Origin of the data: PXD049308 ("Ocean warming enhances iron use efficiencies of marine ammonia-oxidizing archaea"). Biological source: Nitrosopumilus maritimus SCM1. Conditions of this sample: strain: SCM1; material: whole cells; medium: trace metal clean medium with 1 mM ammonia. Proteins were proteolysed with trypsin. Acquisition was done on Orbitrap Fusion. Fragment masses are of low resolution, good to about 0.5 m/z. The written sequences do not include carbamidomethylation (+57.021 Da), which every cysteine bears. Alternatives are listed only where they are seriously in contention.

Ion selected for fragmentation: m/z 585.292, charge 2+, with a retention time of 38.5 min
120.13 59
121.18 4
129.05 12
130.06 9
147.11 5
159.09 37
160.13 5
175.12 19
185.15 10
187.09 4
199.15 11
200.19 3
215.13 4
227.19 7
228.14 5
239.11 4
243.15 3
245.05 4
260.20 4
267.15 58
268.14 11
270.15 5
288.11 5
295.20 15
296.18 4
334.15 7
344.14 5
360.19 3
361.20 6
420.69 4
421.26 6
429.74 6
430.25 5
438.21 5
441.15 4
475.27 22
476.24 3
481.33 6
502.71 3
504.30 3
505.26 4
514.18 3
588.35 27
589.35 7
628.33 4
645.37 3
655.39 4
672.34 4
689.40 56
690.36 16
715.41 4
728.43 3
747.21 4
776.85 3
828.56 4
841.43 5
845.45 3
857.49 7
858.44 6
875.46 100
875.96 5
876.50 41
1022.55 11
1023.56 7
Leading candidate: FFWTLNADR
Chance of being right: 0.99
Alternative assignments: none found
Calculated monoisotopic mass: 1168.5665 Da | Cleavages seen: 7 of 8 | Protein: Alanine--tRNA ligase (alaS, A9A565) | Position in protein: 39-47 | Species: Nitrosopumilus maritimus | Measured neutral mass: 1168.569 Da | Order taken from the database: A7-D8
What each peak is:
120.13 59 unassigned
121.18 4 unassigned
129.05 12 unassigned
130.06 9 unassigned
147.11 5 unassigned
159.09 37 imm. W
160.13 5 unassigned
175.12 19 y1+
185.15 10 unassigned
187.09 4 unassigned
199.15 11 unassigned
200.19 3 unassigned
215.13 4 unassigned
227.19 7 unassigned
228.14 5 unassigned
239.11 4 unassigned
243.15 3 unassigned
245.05 4 unassigned
260.20 4 unassigned
267.15 58 a2+
268.14 11 unassigned
270.15 5 unassigned
288.11 5 unassigned
295.20 15 b2+
296.18 4 unassigned
334.15 7 unassigned
344.14 5 y3-NH3+
360.19 3 unassigned
361.20 6 y3+
420.69 4 unassigned
421.26 6 unassigned
429.74 6 unassigned
430.25 5 unassigned
438.21 5 y7++
441.15 4 unassigned
475.27 22 y4+
476.24 3 y4+ iso1
481.33 6 b3+
502.71 3 unassigned
504.30 3 unassigned
505.26 4 unassigned
514.18 3 unassigned
588.35 27 y5+
589.35 7 y5+ iso1
628.33 4 unassigned
645.37 3 unassigned
655.39 4 unassigned
672.34 4 y6-NH3+
689.40 56 y6+
690.36 16 y6+ iso1
715.41 4 unassigned
728.43 3 unassigned
747.21 4 unassigned
776.85 3 unassigned
828.56 4 unassigned
841.43 5 unassigned
845.45 3 unassigned
857.49 7 y7-H2O+
858.44 6 unassigned
875.46 100 y7+
875.96 5 unassigned
876.50 41 unassigned
1022.55 11 y8+
1023.56 7 y8+ iso1